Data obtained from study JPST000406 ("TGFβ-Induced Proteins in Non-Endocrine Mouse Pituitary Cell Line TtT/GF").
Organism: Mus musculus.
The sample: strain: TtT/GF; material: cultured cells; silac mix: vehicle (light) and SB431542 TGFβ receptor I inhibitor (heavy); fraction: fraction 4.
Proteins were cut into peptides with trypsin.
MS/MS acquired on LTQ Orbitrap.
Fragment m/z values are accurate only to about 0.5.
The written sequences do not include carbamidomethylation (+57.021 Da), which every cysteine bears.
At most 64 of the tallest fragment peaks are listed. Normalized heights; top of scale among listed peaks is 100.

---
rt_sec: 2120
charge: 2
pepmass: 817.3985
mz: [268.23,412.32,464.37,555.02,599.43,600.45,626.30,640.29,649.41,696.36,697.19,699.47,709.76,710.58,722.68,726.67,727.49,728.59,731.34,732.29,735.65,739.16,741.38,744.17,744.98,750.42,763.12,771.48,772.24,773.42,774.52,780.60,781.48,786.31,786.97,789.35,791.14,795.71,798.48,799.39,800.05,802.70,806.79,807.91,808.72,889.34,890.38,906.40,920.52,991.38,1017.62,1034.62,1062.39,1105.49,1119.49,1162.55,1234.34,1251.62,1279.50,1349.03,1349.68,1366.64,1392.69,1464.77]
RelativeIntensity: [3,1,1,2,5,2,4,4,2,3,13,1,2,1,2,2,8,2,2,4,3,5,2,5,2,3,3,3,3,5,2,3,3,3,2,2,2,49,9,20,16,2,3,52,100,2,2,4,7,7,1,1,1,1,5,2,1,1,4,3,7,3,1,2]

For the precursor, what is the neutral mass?
Neutral mass = 2 × (m/z − 1.00728) = 1632.782 Da.

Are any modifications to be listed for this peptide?
Reportable modification: yes; a heavy SILAC label on K15.

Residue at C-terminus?
Lysine, K.

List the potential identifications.
QLLCGAAIGTHEDDK(+6.02)
ID confidence: near certain, 99%

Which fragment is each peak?
y_2	268.23
b_6-NH3	626.30
y_12^2	640.29
b_7-H2O	696.36
b_7-NH3 or y_13^2	697.19
y_6-H2O	732.29
y_6	750.42
y_7-H2O	789.35
a_8	799.39
parent-H2O^2	808.72
y_8	920.52
y_9	991.38
y_11	1119.49
b_12	1251.62
y_12	1279.50
b_13-NH3	1349.68
b_13	1366.64
b_14-NH3	1464.77

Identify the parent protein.
Inosine-5'-monophosphate dehydrogenase 2 (Impdh2, P24547), residues 243 to 257.

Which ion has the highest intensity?
m/z 808.72 is labelled parent-H2O^2, which refers to the whole peptide after loss of water.